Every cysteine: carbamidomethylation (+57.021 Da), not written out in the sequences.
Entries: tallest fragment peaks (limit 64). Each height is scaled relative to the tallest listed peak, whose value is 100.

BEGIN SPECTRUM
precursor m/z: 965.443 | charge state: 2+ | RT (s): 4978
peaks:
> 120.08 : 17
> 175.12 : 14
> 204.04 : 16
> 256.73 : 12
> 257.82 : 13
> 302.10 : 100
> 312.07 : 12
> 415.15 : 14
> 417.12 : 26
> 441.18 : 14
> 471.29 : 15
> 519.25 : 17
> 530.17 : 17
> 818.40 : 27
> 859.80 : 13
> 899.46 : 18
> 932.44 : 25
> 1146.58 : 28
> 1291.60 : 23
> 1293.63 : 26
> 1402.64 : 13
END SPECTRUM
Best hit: FSTEGDFTLNGELDAGTR (0.90)
Molecular formula: C82H124N22O32 | Bond coverage: 6 of 17 | Precursor neutral mass: 1928.871 Da | Residues whose order the peaks leave open: F1-D6, T8-L9, G11-L13, D14-T17
Fragment annotation: imm F (120.08), y1 (175.12), y5 (519.25), y8 (818.40), y9 (932.44), y11 (1146.58), y12 (1293.63)

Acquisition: organism=Arabidopsis thaliana. Experimental condition: strain: Columbia-0; genotype: wild type. The digesting enzyme was trypsin. Fragmentation: HCD; instrument: Q Exactive HF.